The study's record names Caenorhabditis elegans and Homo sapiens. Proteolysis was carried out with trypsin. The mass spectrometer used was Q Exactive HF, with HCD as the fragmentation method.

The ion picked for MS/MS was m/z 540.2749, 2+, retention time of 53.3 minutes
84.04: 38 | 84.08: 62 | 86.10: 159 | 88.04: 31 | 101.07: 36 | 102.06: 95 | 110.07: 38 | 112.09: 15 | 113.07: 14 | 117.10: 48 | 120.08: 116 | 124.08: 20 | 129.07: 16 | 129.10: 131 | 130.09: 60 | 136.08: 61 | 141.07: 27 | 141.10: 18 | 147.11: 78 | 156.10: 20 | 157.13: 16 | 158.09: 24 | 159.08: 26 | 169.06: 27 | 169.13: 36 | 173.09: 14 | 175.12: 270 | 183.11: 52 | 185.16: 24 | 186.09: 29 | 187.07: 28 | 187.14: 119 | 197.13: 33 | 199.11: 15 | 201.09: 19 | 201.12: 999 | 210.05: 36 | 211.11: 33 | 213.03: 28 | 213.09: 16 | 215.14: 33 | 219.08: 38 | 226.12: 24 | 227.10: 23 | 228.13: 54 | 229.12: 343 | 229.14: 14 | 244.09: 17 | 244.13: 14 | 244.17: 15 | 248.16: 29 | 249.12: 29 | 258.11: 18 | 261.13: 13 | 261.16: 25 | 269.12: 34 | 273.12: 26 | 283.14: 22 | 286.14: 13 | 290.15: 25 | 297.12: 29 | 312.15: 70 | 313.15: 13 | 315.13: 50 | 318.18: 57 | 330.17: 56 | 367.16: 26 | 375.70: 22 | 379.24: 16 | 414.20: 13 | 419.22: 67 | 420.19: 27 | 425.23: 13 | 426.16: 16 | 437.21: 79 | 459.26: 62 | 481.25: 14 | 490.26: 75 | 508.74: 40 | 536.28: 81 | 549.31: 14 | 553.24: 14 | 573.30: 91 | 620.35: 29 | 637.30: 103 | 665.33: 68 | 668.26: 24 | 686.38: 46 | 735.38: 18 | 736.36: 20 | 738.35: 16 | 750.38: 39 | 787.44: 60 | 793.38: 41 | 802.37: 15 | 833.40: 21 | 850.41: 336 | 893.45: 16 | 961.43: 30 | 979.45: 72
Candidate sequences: {"DLTLM(+15.99)ATGNK": 0.99}
Mods: oxidation on M5
Theoretical neutral mass: 1078.5329 Da
Share of listed intensity explained: 47%
Cleavages seen: 8 of 9
Protein: Disease resistance R13L4/SHOC-2-like LRR domain-containing protein (CELE_F56A8.3, Q95ZS5)
Species: Caenorhabditis elegans
Observed mass: 1078.535 Da
Residues whose order the peaks leave open: D1-L2
Fragment ions: 147.11 y1; 261.16 y2; 318.18 y3; 419.22 y4; 490.26 y5; 637.30 y6; 750.38 y7; 375.70 y7++; 229.12 b2; 330.17 b3; 129.10 y1-H2O; 130.09 y1-NH3; 244.13 y2-NH3; 573.30 y6-CH4SO; 686.38 y7-CH4SO; 787.44 y8-CH4SO; 211.11 b2-H2O; 312.15 b3-H2O; 425.23 b4-H2O; 88.04 a1; 201.12 a2; 273.12 int(TGN); 84.08 K-NH3 immonium; 86.10 L/I immonium